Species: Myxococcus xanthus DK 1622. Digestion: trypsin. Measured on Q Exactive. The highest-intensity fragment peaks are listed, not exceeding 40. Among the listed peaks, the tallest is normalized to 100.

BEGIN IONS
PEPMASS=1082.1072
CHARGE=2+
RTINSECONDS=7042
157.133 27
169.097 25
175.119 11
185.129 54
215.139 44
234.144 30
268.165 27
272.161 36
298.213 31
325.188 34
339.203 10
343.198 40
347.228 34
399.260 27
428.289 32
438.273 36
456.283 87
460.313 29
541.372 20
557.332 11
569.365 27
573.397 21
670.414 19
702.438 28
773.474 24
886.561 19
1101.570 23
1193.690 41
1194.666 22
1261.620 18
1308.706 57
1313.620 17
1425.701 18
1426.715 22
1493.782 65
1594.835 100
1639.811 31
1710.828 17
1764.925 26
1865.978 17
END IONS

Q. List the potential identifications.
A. ALITGITGQDGSYLAELLLSK (prob. 90%)

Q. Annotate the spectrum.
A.
157.133	a2
185.129	b2
215.139	int IT
234.144	y2
272.161	int ITG
298.213	b3
347.228	y3
399.260	b4
428.289	a5
438.273	b5-H2O
456.283	b5
460.313	y4
541.372	a6
569.365	b6
573.397	y5
670.414	b7
702.438	y6
773.474	y7
886.561	y8
1308.706	y12
1493.782	y14
1594.835	y15
1764.925	y17
1865.978	y18

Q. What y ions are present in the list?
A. y2, y3, y4, y5, y6, y7, y8, y12, y14, y15, y17 and y18.

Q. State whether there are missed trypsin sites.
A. Count: 0.

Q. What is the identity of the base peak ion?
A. At m/z 1594.835 the ion is y15, which denotes the last 15 residues (TGQDGSYLAELLLSK), charge 1+.